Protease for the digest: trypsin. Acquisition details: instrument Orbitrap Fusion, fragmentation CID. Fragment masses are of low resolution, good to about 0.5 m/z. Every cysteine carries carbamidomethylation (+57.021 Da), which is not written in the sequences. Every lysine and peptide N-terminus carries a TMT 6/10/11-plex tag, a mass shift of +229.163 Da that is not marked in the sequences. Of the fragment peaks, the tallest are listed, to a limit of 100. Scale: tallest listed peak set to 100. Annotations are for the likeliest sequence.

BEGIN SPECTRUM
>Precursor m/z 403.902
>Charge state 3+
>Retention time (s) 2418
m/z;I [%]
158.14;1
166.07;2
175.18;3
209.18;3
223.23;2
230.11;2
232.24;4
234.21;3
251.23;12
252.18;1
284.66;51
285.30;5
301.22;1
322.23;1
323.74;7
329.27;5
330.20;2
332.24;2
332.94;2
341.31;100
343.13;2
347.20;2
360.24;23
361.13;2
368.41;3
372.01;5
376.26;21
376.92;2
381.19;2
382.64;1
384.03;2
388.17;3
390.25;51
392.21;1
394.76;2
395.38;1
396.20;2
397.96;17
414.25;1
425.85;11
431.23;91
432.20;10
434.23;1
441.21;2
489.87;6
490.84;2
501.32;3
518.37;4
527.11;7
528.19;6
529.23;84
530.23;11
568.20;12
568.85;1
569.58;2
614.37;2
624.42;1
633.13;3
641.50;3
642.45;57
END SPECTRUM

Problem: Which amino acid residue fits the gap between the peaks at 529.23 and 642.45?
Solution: The step is 113.22; leucine or isoleucine (L/I) has residue mass 113.08 and matches it.

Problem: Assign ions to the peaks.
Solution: {"y(1)": 175.18, "y(2)": 232.24, "y(5)^2": 284.66, "b(1)": 329.27, "y(6)^2": 341.31, "y(3)": 360.24, "y(3)+i": 361.13, "b(5)^2": 390.25, "prec-H2O^3": 397.96, "b(6)^2": 425.85, "y(4)": 431.23, "y(4)+i": 432.20, "y(8)^2": 441.21, "b(7)^2": 489.87, "a(3)": 501.32, "b(8)^2": 518.37, "b(3)": 529.23, "b(3)+i": 530.23, "y(5)": 568.20, "b(4)": 642.45}

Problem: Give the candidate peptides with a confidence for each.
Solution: VAELHAQGR (confidence 99%)

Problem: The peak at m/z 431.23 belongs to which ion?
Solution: What appears at m/z 431.23 is y(4), namely the last 4 residues (AQGR), charge 1+.